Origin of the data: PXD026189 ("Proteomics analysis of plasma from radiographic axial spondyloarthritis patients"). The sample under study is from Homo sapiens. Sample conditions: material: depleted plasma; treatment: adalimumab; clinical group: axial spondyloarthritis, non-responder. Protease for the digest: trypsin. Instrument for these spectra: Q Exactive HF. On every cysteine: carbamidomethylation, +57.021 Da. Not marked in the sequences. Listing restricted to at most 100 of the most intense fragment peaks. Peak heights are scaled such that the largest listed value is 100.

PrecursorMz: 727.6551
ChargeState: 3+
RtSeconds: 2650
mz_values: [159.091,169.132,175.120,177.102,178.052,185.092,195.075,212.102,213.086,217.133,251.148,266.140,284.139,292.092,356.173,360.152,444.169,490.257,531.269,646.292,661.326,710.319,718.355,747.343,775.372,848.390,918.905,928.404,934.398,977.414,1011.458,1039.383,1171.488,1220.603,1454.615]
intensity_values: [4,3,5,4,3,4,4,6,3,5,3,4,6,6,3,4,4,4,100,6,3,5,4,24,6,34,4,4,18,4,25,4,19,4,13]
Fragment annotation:
175.120  y1 +R
531.269  y4 +PCV
266.140  y4²⁺
646.292  y5 +D
747.343  y6 +T
848.390  y7 +T
1011.458  y8 +Y
1171.488  y9 +C
1454.615  y11 +PW
212.102  b2 +NP
918.905  y15-H2O²⁺
195.075  b2-NH3
710.319  b7-NH3
185.092  internal-PD-CO
213.086  internal-PD
284.139  internal-PW
444.169  internal-PWC
159.091  imm. W
Peptide matches:
- NPDSGKQPWCYTTDPCVR | 99%
Formula: C92H137N27O31S2
Share of listed intensity explained: 76%
Bonds covered: 9 of 17
Organism: Homo sapiens
Measured neutral mass: 2179.943 Da
Residues whose order the peaks leave open: N1-P2, D3-Q7, P8-W9, P15-V17